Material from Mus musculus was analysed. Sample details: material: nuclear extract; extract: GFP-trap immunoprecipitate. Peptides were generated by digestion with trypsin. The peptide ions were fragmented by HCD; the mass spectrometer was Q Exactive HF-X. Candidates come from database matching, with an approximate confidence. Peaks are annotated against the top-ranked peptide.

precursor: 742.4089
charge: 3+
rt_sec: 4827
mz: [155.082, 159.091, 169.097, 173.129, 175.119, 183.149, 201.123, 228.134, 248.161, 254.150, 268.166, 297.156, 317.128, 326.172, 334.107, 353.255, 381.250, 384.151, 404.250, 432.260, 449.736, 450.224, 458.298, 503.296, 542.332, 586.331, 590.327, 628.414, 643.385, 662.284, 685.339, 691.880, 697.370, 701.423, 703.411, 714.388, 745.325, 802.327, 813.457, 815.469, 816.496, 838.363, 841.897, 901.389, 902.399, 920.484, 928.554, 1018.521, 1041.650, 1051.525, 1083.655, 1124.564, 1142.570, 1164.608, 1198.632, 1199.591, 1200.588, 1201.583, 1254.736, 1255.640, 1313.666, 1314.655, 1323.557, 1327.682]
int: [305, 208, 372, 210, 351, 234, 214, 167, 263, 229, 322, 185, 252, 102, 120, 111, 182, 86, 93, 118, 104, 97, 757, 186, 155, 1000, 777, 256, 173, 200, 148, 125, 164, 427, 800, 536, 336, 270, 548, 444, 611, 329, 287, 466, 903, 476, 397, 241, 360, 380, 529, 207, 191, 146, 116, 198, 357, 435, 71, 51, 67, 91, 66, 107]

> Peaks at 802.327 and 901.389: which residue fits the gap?
Observed 99.062, residue mass 99.068, matched to valine (V).

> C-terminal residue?
That is arginine (R).

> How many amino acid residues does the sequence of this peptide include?
It contains 21 residues.

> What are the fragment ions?
y_1 (175.119) | internal IPG (268.166) | b_3 (334.107) | internal IPGI (381.250) | y_4 (432.260) | y_5 (503.296) | y_11 2+ (542.332) | y_6 (590.327) | y_7 (703.411) | b_7 (802.327) | y_8 (816.496) | b_8 (901.389) | y_11 (1083.655) | b_10-H2O (1124.564) | b_10 (1142.570)

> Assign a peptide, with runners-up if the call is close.
1. SDMMSHLVKIPGIIISASAVR (prob. 0.99)